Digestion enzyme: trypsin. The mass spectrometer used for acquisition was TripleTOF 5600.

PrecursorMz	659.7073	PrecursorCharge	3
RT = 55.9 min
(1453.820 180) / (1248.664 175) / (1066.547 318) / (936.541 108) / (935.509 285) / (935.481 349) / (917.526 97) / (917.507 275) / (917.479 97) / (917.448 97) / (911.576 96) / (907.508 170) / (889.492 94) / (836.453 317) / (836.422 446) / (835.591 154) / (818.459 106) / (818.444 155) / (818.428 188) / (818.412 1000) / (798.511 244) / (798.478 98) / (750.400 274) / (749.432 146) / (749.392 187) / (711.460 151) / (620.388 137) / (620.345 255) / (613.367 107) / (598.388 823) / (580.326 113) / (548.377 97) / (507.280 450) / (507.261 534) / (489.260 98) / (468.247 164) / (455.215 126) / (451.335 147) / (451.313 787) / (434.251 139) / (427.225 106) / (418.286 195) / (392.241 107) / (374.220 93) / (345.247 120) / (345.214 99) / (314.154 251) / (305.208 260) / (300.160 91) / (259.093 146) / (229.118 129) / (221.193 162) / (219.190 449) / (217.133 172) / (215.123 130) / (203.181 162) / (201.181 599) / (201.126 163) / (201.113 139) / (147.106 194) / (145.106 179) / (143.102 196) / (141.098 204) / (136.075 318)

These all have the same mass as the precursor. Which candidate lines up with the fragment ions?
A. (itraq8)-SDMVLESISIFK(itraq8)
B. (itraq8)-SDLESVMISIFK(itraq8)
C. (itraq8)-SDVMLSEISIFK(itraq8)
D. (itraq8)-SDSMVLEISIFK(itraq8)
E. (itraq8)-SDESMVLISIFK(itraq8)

B; (itraq8)-SDLESVMISIFK(itraq8). How many b and y ions does each candidate match? 8 for A, 12 for B, 8 for C, 8 for D and 8 for E.

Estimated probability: 0.99
Labelled peaks: tag ion 305.208, b1 392.241, y1 451.313, b2-H2O 489.260, b2 507.280, y2 598.388, b3 620.345, y3 711.460, b4 749.392, y4 798.511, b5-H2O 818.412, b5 836.422, y5 911.576, b6-H2O 917.479, b6 935.509, b7 1066.547, b9-H2O 1248.664, y10-NH3 1453.820